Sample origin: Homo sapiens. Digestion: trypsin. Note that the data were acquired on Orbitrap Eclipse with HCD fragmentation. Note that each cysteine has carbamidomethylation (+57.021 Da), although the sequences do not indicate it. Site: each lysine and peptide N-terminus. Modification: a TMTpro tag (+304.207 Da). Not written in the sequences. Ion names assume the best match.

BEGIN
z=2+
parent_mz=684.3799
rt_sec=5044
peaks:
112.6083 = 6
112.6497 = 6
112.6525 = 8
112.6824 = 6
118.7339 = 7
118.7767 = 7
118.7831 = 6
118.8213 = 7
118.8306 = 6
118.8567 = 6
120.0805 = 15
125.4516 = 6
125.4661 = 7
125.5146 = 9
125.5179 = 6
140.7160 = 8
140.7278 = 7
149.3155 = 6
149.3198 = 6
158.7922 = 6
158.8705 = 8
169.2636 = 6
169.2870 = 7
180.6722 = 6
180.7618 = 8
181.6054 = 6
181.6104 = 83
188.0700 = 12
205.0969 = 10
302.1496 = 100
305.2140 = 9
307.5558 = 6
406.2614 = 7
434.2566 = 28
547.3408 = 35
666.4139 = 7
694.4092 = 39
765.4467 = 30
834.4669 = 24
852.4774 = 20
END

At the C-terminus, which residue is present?
It is tryptophan (W).

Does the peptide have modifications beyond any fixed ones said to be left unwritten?
No.

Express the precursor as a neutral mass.
Take the m/z, subtract 1.00728, multiply what remains by 2, and you get 1366.745 Da.

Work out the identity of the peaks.
ion	m/z
y1 +W	205.0969
y2 +P	302.1496
b1 +E	434.2566
b2 +L	547.3408
b3 +F	694.4092
b4 +A	765.4467
b5 +S	852.4774
b5-H2O	834.4669
a1	406.2614
a3	666.4139
imm F	120.0805
intact tag	305.2140

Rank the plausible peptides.
ELFASLTPW (confidence 99%)

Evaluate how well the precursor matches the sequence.
Theoretical m/z 684.3801; mass error -0.4 ppm.

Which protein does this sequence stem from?
TBC1 domain family member 9B (TBC1D9B, Q66K14), residues 866 to 874.